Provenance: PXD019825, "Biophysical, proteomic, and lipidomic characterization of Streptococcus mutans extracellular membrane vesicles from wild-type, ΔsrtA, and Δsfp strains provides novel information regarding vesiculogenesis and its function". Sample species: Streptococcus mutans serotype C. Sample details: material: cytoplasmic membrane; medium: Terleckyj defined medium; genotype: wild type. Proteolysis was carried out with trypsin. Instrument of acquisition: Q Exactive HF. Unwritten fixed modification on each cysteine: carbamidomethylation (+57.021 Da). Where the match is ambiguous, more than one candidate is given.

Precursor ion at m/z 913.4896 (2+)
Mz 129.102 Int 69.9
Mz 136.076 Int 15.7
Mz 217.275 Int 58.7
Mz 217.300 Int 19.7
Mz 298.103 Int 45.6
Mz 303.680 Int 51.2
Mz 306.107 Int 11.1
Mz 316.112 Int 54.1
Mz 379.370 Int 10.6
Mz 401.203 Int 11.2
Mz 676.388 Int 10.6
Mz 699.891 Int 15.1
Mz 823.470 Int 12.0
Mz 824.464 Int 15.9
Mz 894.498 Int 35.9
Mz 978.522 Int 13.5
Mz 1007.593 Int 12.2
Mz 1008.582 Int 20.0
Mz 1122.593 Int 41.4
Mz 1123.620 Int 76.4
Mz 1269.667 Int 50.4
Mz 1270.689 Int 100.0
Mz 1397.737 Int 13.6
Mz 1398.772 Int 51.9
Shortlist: {"EADIKFDLAFTSVLTR": "highly likely"}
Elemental formula: C83H132N20O26
Monoisotopic mass: 1824.9622 Da
Matched intensity: 32%
Bond coverage: 7 of 15
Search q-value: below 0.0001
Protein: 2,3-bisphosphoglycerate-dependent phosphoglycerate mutase (gpmA, P59161)
Location: 45-60
Species: Streptococcus mutans
What each peak is: b3 = 316.112, y11 = 1269.667, b3-H2O = 298.103, y10 = 1122.593, y8 = 894.498, y9 = 1007.593, y7 = 823.470, y6 = 676.388